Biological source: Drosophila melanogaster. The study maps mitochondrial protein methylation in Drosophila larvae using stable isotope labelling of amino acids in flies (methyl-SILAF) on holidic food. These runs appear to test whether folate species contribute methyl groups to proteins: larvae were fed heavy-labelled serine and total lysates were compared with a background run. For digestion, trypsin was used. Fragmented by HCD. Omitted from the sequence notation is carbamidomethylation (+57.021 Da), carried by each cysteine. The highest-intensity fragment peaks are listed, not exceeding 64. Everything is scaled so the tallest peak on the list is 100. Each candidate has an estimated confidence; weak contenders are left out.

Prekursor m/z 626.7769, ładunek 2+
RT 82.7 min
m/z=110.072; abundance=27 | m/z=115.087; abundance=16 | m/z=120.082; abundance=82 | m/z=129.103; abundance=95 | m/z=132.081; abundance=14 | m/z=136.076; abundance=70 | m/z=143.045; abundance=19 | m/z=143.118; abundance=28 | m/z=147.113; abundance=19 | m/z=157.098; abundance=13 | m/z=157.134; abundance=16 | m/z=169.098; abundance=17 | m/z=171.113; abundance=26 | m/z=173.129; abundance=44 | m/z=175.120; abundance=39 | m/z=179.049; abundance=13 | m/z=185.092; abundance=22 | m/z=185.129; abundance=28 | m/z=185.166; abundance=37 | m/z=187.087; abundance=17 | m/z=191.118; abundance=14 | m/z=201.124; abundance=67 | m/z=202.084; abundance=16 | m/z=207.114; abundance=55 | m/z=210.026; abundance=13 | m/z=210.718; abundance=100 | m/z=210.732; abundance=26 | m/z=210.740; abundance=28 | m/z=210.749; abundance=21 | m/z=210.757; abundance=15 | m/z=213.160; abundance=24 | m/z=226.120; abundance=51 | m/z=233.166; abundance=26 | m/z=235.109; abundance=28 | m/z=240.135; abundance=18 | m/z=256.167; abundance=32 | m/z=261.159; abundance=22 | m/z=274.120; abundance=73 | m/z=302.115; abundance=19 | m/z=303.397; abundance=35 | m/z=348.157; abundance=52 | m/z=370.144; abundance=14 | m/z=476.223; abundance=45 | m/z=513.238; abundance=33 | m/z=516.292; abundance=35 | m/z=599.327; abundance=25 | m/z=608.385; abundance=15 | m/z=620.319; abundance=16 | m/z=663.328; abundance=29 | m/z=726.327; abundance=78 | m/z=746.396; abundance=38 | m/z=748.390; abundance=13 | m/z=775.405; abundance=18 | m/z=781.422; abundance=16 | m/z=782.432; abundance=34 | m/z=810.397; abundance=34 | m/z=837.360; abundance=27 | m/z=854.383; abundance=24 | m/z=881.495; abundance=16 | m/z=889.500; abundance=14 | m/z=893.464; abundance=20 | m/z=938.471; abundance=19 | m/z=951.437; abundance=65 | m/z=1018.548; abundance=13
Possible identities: {"DWPQGTFCNK": 0.99}
Error: +4.0 ppm
Measured neutral mass: 1251.539 Da
Order not shown by the fragments: D1-W2, G5-C8
Matched peaks:
120.082 → F immonium
129.103 → y1-H2O
147.113 → y1
261.159 → y2
274.120 → a2
302.115 → b2
476.223 → y8²⁺
726.327 → y6
837.360 → y7-NH3
854.383 → y7
951.437 → y8